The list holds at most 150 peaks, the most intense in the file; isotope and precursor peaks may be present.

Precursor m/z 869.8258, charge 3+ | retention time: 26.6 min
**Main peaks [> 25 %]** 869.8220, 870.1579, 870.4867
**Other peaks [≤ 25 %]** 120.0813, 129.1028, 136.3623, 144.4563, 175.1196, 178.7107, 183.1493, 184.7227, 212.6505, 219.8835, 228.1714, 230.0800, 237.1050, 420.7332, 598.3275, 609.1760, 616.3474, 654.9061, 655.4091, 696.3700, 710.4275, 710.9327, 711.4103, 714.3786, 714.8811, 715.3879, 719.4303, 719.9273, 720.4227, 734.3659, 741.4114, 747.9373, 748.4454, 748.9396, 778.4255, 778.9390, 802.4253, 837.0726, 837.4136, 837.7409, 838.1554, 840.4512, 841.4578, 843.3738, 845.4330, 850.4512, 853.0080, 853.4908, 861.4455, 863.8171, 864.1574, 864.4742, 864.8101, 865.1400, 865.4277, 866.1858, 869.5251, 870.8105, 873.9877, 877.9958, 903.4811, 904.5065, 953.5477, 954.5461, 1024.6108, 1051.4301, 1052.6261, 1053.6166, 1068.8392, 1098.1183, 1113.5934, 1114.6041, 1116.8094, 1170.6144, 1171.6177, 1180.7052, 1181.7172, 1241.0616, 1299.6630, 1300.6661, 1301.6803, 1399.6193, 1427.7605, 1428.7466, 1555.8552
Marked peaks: 175.1196 y(1), 228.1714 int. VK, 420.7332 b(7)(2+), 598.3275 b(5), 616.3474 y(5), 654.9061 b(11)(2+), 655.4091 b(11)(2+) isotope, 710.4275 b(12)-H2O(2+), 710.9327 b(12)-H2O(2+) isotope, 711.4103 b(6), 714.3786 y(13)(2+), 714.8811 y(13)(2+) isotope, 715.3879 y(13)(2+) 2nd isotope, 719.4303 b(12)(2+), 719.9273 b(12)(2+) isotope, 720.4227 b(12)(2+) 2nd isotope, 747.9373 b(13)(2+), 748.4454 b(13)(2+) isotope, 778.4255 y(14)(2+), 840.4512 b(7), 841.4578 b(7) isotope, 853.0080 b(15)(2+), 863.8171 p-H2O(3+), 864.1574 p-NH3(3+), 869.8220 p(3+), 870.1579 p(3+) isotope, 870.4867 p(3+) 2nd isotope, 953.5477 b(8), 954.5461 b(8) isotope, 1052.6261 b(9), 1053.6166 y(19)-NH3(2+), 1113.5934 y(10), 1114.6041 y(10) isotope, 1170.6144 y(11), 1171.6177 y(11) isotope, 1180.7052 b(10), 1181.7172 b(10) isotope, 1299.6630 y(12), 1300.6661 y(12) isotope, 1301.6803 y(12) 2nd isotope, 1427.7605 y(13), 1555.8552 y(14)
Peptide: RQEAILEIVKKEGPITGEQIAER, probability 99%
PTMs: none
Chemical formula: C113H195N33O37
Precursor mass error: +6.3 ppm
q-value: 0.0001

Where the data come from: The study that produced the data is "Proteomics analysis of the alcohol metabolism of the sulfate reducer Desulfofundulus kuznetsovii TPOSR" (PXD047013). Sample: Desulfofundulus sp. TPOSR. For digestion, trypsin was used. For these measurements the instrument was Orbitrap Exploris 480 and fragmentation was done by HCD.